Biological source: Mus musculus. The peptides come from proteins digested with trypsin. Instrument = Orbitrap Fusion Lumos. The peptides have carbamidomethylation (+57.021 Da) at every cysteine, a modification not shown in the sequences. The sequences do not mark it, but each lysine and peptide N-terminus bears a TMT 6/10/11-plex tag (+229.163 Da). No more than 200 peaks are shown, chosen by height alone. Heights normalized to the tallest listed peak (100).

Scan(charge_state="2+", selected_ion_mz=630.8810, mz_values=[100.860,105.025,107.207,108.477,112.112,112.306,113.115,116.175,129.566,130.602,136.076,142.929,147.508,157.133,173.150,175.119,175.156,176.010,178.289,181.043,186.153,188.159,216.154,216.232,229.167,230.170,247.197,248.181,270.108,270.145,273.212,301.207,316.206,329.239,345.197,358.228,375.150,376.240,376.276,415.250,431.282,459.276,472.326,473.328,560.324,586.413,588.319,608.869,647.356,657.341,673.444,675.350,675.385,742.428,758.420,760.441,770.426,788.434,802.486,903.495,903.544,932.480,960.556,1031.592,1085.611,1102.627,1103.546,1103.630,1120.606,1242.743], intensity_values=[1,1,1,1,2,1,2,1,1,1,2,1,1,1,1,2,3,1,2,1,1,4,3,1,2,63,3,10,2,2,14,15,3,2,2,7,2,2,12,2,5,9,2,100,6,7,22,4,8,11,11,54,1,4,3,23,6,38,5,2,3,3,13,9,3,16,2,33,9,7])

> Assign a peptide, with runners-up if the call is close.
DATASLPK - 0.90

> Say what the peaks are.
y2 473.328
tag ion 230.170
b5 675.350
b6 788.434
a6 760.441
b4 588.319
y1 376.276
y4 673.444
b5-H2O 657.341
a5 647.356
y3 586.413
a4 560.324
b6-H2O 770.426
b1 345.197

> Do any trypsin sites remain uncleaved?
Missed sites: 0.

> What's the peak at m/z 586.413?
The m/z 586.413 peak is y3, meaning the last 3 residues (LPK), charge 1+.

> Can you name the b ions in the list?
b1, b4, b5 and b6.